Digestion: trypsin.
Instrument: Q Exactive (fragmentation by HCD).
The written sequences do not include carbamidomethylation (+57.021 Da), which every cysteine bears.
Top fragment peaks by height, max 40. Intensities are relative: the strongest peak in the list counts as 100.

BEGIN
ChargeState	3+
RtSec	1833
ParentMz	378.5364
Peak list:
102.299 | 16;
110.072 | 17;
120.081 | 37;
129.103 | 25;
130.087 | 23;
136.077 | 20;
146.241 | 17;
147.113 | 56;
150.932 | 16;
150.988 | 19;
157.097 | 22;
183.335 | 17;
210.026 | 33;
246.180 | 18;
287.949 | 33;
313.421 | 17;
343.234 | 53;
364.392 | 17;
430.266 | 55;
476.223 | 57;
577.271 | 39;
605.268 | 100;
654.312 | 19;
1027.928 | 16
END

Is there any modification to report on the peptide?
No, none to report.

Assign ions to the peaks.
147.11 = y1, 246.18 = y2, 343.23 = y3, 430.27 = y4, 476.22 = b4, 605.27 = b5, 129.10 = y1-H2O, 130.09 = y1-NH3, 577.27 = a5, 120.08 = imm F

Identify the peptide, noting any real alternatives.
FRGDEVSPVK, probability 99%

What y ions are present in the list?
y1, y2, y3 and y4.

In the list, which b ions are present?
b4 and b5.

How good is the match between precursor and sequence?
The calculated value is m/z 378.5365, and the resulting error is -0.3 ppm.

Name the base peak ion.
m/z 605.268 is labelled b5, which refers to the first 5 residues (FRGDE), charge 1+.